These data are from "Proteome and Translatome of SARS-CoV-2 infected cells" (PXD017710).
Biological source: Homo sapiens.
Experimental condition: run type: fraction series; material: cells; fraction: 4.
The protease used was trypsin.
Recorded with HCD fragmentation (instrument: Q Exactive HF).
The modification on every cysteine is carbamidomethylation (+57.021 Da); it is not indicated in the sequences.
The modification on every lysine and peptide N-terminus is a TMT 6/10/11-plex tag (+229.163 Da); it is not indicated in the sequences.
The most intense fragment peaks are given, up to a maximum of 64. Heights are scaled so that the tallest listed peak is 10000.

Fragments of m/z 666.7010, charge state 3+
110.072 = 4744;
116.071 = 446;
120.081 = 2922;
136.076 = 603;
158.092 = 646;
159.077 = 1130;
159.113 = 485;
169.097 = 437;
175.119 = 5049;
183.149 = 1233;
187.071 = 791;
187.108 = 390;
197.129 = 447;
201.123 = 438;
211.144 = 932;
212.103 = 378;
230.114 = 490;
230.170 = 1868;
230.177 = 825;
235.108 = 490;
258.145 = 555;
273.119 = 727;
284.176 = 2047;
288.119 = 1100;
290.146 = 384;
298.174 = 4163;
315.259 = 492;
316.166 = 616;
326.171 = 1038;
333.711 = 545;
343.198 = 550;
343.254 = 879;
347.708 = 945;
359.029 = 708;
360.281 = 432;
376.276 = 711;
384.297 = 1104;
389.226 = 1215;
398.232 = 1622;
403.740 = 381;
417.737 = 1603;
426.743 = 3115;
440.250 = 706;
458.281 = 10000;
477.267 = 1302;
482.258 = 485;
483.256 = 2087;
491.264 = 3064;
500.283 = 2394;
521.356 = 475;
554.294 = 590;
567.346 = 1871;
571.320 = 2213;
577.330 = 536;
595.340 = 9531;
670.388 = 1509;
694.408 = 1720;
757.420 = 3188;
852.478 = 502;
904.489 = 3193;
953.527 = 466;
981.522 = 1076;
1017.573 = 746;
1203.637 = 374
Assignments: 458.281 [b2]; 595.340 [b3]; 175.119 [y1]; 110.072 [imm. H]; 298.174 [b3^2+]; 904.489 [y8]; 757.420 [y7]; 426.743 [b6^2+]; 491.264 [b7^2+]; 120.081 [imm. F]; 500.283 [y4]; 571.320 [y5]; 483.256 [y4-17]; 567.346 [a3]; 230.170 [tag ion]; 694.408 [b4]; 398.232 [b5^2+]; 417.737 [b6-18^2+]; 670.388 [y6]; 183.149 [int. PL-28]; 389.226 [b5-18^2+]; 159.077 [int. TG]; 288.119 [int. TGE]; 981.522 [b7]; 326.171 [int. PLD]; 347.708 [b4^2+]; 211.144 [int. PL]; 343.254 [b1]; 187.071 [int. GE]; 1017.573 [y9]; 273.119 [y2-17]; 158.092 [y1-17]; 554.294 [y5-17]; 258.145 [int. VTG]; 577.330 [b3-18]; 852.478 [b6]; 315.259 [a1]; 235.108 [int. FS]; 159.113 [int. SV-28]; 482.258 [b7-18^2+]; 953.527 [a7]; 201.123 [int. VT]; 169.097 [int. AP]; 187.108 [int. SV]; 290.146 [y2]; 1203.637 [y11]
Interpretation: IDHVTGEIFSVAPLDR (prob. 0.99)
Chemical formula: C87[13C]4H145N22[15N]O27
Explained intensity: 87%
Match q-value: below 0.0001
Protein match: Cadherin-17 (CDH17, Q12864)
Organism: Homo sapiens
Measured neutral mass: 1997.081 Da
Residues the ladder does not order: P13-L14